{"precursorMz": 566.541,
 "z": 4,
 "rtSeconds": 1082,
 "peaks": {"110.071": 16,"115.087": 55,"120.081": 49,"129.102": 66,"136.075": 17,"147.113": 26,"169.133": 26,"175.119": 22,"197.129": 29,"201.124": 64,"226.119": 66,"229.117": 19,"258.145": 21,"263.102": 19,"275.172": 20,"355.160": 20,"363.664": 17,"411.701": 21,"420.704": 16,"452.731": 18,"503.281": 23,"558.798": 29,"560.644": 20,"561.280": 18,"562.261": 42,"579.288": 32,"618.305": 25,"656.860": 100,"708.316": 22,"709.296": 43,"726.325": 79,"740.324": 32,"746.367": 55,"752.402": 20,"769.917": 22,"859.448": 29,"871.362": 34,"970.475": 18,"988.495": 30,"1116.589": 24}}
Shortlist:
1. QIHEAM[Oxidation]PQPVKELGADVEQK (confidence 99%)
Mods: oxidation on M6 | Formula: C97H159N27O33S | Theoretical neutral mass: 2262.1314 Da | Organism: Vibrio cholerae | Measured neutral mass: 2262.135 Da | Order taken from the database: Q1-A5, P7-Q8, P9-V10, G14-A15, V17-E18
Explained peaks: 110.071 is H immonium, 129.102 is y1-18, 147.113 is y1, 169.133 is internal PV-28, 197.129 is internal PV, 201.124 is internal VE-28, 226.119 is internal PQ, 229.117 is internal VE, 258.145 is y2-17, 275.172 is y2, 363.664 is b6^2+, 503.281 is y4, 558.798 is y10^2+, 561.280 is b5-18, 562.261 is b5-17, 579.288 is b5, 618.305 is y5, 656.860 is y12^2+, 708.316 is b6-18, 709.296 is b6-17, 726.325 is b6, 746.367 is y7, 859.448 is y8, 970.475 is y9-18, 988.495 is y9, 1116.589 is y10

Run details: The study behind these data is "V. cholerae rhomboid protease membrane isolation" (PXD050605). Species sampled: Vibrio cholerae O1 biovar El Tor str. N16961. Sample conditions: strain: N16961; material: membrane fraction; fraction: gel band 10. Protein cleavage by trypsin. MS instrument: Orbitrap Fusion Lumos.